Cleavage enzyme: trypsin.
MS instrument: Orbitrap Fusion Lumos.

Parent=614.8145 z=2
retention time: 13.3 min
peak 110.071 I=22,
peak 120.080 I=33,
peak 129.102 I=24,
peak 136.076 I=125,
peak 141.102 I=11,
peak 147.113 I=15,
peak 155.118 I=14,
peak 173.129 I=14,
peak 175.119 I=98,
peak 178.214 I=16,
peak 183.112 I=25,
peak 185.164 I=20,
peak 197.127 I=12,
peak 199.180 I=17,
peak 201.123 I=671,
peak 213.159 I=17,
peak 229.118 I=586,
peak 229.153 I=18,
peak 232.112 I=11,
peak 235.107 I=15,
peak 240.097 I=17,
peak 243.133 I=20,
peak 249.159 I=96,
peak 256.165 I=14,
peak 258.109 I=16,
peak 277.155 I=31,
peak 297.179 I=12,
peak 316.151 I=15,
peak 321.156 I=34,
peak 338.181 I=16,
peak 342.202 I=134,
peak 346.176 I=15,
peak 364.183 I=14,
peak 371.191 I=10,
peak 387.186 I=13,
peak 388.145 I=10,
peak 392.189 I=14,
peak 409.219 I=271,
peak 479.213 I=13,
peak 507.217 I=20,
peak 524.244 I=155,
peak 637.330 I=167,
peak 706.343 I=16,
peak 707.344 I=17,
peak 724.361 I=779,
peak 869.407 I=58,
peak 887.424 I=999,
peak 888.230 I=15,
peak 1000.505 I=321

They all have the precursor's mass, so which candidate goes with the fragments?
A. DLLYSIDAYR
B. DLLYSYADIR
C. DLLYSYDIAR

A, that is, DLLYSIDAYR.

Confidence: secure
Annotated peaks:
175.12 → y_1
338.18 → y_2
409.22 → y_3
524.24 → y_4
637.33 → y_5
724.36 → y_6
887.42 → y_7
1000.51 → y_8
229.12 → b_2
342.20 → b_3
321.16 → y_2-NH3
392.19 → y_3-NH3
507.22 → y_4-NH3
869.41 → y_7-H2O
201.12 → a_2
235.11 → int AY
249.16 → int LY-CO
277.16 → int LY
316.15 → int SID
346.18 → int LYS-H2O
364.18 → int LYS
387.19 → int SIDA
479.21 → int YSID
136.08 → Imm-Y